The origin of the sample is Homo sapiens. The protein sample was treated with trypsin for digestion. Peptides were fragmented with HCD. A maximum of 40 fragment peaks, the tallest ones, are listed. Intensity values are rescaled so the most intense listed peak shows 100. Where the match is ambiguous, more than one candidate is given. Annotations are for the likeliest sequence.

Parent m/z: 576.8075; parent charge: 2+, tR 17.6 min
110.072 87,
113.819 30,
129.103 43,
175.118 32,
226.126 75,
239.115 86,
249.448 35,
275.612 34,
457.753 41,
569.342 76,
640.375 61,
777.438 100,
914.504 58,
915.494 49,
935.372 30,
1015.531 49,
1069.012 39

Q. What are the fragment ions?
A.
  175.118 y1+ +R
  569.342 y5+
  640.375 y6+ +A
  777.438 y7+ +H
  914.504 y8+ +H
  457.753 y8++
  1015.531 y9+ +T
  239.115 b2+ +HT
  110.072 immonium H

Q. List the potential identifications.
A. HTHHAPLSPR
Estimated probability: 99%

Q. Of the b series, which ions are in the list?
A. b2.

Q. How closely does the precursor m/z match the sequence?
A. The error is +4.9 ppm relative to the theoretical m/z of 576.8047.

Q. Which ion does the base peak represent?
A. The ion y7+ accounts for m/z 777.438: the last 7 residues (HAPLSPR), charge 1+.

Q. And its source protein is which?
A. Coagulation factor V (F5, P12259), residues 1037 to 1046.